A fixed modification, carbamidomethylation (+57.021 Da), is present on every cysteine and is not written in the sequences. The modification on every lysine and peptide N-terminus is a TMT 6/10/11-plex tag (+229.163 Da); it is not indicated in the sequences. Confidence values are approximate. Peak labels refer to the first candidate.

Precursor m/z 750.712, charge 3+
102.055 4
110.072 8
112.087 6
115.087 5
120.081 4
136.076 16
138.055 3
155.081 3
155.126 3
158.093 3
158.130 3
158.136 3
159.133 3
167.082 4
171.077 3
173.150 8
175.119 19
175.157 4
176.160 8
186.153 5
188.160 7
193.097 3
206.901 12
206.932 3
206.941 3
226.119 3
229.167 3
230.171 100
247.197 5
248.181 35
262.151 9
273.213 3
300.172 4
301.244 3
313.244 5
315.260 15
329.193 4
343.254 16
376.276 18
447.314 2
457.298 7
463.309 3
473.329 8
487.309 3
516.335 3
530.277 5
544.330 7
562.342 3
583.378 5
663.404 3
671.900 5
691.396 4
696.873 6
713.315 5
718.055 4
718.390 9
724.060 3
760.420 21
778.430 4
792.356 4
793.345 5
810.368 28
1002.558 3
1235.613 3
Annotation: y1 = 175.12; y2 = 262.15; y6 = 713.32; y7 = 810.37; y10++ = 696.87; b1 = 343.25; b2 = 457.30; b3 = 544.33; b4 = 691.40; y1-NH3 = 158.09; y7-H2O = 792.36; y7-NH3 = 793.35; b5-H3PO4 = 760.42; b8-H3PO4++ = 671.90; a1 = 315.26; a3 = 516.34; a4 = 663.40; prec-H3PO4+++ = 718.06; PQK internal = 583.38; Imm-H = 110.07; Imm-R-NH3 = 112.09; Imm-F = 120.08; intact tag = 230.17; prec-H3PO4+++ iso1 = 718.39
Leading candidate: INSFS[Phospho]PQKPPGHCSR
Probability: 0.99
Calculated monoisotopic mass: 2249.1182 Da
Explained intensity: 58%
Bonds covered: 9 of 14
Source protein: Fanconi anemia group J protein (BRIP1, Q9BX63)
Residues: 202-216
Taxon: Homo sapiens
Measured neutral mass: 2249.114 Da

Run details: Organism(s): Homo sapiens. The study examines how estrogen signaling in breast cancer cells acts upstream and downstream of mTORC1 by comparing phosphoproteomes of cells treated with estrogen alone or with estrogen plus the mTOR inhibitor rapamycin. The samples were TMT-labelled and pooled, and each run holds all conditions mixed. Sample conditions: strain: MCF-7; material: cells; mixed conditions: estrogen; estrogen plus rapamycin. Tandem mass spectra were obtained on Q Exactive.